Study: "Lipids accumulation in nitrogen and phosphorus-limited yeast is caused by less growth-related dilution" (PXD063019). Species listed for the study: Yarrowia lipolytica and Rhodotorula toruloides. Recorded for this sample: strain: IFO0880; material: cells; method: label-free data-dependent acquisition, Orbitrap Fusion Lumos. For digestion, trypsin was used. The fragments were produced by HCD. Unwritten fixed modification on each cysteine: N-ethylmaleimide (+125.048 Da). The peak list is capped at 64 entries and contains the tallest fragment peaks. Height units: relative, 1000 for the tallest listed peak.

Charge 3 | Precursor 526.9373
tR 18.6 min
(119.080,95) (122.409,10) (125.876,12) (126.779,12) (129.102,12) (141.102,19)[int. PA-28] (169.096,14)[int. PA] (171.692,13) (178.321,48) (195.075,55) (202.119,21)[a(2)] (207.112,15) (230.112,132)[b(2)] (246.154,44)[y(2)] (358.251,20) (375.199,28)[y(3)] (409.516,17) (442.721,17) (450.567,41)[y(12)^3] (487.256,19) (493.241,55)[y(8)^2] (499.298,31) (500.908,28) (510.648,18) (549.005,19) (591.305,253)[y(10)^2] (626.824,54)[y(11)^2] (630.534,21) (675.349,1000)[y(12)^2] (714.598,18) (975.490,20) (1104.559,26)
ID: TQPAPVPQNRDEAR
Confidence in the match: 0.90
Competing matches: n/a
Mods: none; Calculated monoisotopic mass: 1577.7910 Da; Precursor mass error: -0.6 ppm; Intensity explained: 76%; Cleavages seen: 6 of 13; Observed mass: 1577.790 Da